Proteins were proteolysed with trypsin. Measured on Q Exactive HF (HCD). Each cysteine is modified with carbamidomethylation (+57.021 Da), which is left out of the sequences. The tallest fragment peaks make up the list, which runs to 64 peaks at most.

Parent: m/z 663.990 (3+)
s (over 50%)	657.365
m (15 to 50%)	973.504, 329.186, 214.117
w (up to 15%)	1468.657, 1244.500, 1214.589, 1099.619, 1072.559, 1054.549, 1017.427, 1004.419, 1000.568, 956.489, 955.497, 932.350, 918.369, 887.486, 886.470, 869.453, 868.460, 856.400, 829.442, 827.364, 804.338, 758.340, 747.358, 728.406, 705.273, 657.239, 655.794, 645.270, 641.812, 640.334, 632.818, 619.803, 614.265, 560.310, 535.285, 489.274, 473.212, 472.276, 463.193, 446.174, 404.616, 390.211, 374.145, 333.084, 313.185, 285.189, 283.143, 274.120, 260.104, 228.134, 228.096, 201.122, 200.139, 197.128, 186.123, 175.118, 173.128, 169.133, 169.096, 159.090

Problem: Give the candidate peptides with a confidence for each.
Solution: GGVVCGDLCVSGTAPAVNTR (confidence 99%)

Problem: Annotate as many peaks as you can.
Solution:
* 169.096 = internal AP
* 175.118 = y_1
* 186.123 = a_3
* 214.117 = b_3
* 260.104 = internal VC
* 274.120 = internal LC
* 285.189 = a_4
* 313.185 = b_4
* 329.186 = y_6++
* 333.084 = internal CGD
* 390.211 = y_3
* 473.212 = b_5
* 489.274 = y_4
* 560.310 = y_5
* 640.334 = y_6-NH3
* 645.270 = b_7
* 657.365 = y_6
* 728.406 = y_7
* 758.340 = b_8
* 829.442 = y_8
* 868.460 = y_9-H2O
* 869.453 = y_9-NH3
* 886.470 = y_9
* 918.369 = b_9
* 955.497 = y_10-H2O
* 956.489 = y_10-NH3
* 973.504 = y_10
* 1017.427 = b_10
* 1054.549 = y_11-H2O
* 1072.559 = y_11
* 1214.589 = y_12-H2O

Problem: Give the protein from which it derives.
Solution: Keratin, type II cuticular Hb6 (Krt86, P97861, Mus musculus), residues 433 to 452.

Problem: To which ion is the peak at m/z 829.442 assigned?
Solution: The peak at m/z 829.442 belongs to y_8, i.e. the last 8 residues (TAPAVNTR), charge 1+.